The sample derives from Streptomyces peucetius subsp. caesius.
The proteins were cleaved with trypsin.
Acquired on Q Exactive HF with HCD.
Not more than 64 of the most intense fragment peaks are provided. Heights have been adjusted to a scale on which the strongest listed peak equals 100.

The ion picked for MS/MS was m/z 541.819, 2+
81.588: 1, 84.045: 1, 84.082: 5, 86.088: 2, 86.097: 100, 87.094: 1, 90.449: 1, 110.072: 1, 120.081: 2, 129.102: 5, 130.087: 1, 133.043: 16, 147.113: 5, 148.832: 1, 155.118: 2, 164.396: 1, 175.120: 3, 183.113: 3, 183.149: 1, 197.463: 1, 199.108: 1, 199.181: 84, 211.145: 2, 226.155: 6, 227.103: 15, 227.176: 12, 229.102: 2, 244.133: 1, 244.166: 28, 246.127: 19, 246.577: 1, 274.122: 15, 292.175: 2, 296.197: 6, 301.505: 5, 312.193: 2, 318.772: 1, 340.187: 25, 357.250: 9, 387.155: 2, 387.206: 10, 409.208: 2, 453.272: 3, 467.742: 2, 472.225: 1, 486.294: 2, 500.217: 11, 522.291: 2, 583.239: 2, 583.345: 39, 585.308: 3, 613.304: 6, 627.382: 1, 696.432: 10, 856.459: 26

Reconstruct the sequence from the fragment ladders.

A neutral mass of 1081.623 Da follows from the precursor at m/z 541.819 with charge 2+.

y ladder as read from the C-terminus, with water plus a proton (19.018) as the base:
y1 147.113: +128.095 = K
y2 244.166: +97.053 = P
y3 357.250: +113.084 = L/I
y4 486.294: +129.044 = E
y5 583.345: +97.051 = P
y6 696.432: +113.087 = L/I
y7 856.459: +160.027 = C(+57.02)
From the final y ion to the full peptide (MH+): 226.17 = a mass that would fit L/I + L/I

With a proton (1.007) as the starting point, the b ladder from the N-terminus reads:
b2 227.176: +226.169 = a mass that would fit L/I + L/I
b3 387.206: +160.030 = C(+57.02)

Putting the steps together: [226.169]C(cam)LPELPK. This is not a full sequence. L = Leu or Ile.

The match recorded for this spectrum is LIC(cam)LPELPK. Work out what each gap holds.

The gap of 226.169 is LI, calculated 226.168.
Total: 1081.621 Da calculated, 1081.623 Da from the precursor.

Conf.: 99%
Labelled peaks:
84.045,imm. E-18
84.082,imm. K-17
86.097,imm. L/I
129.102,y1-18
130.087,y1-17
133.043,imm. C(cam)
147.113,y1
183.149,internal LP-28
199.108,internal PE-28
199.181,a2
211.145,internal LP
226.155,y2-18
227.103,internal PE
227.176,b2
244.166,y2
246.127,internal IC(cam)-28
274.122,internal IC(cam)
292.175,y5^2+
340.187,internal LPE
357.250,y3
387.206,b3
453.272,internal LPEL
486.294,y4
500.217,internal C(cam)LPE
583.345,y5
696.432,y6
856.459,y7